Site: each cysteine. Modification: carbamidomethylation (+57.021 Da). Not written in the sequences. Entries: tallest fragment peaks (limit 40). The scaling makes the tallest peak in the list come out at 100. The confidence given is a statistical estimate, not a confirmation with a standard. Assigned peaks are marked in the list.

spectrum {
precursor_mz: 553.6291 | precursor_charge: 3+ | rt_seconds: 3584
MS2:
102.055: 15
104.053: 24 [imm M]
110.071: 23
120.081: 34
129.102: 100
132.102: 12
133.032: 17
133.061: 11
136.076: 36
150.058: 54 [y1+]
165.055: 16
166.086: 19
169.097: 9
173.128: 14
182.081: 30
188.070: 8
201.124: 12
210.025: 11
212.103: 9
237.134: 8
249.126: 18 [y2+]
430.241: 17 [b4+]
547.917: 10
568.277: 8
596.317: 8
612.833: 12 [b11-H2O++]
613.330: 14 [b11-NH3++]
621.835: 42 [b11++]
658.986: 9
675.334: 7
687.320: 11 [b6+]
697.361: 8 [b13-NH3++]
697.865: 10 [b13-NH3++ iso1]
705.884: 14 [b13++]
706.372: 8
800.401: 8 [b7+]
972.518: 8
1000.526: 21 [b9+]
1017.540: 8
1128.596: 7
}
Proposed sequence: RATTPCITVKNPAVM
Probability: 0.99
Mods: only the fixed ones
Chemical formula: C70H123N21O21S2
Monoisotopic mass: 1657.8644 Da
Precursor mass error: +0.7 ppm
Backbone bonds with an ion: 7 of 14
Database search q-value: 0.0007
Protein match: E3 ubiquitin-protein ligase HECW2 (HECW2, Q9P2P5)

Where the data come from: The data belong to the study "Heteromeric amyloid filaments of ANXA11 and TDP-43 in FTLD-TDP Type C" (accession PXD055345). Species of origin: Homo sapiens. Experimental condition: material: prefrontal cortex, sarkosyl-insoluble filament extract; clinical group: FTLD-TDP type C; extract: sarkosyl-insoluble, chymotrypsin digest; fraction: 1. Digest: chymotrypsin. The mass spectrometer used was Q Exactive Plus, with HCD as the fragmentation method.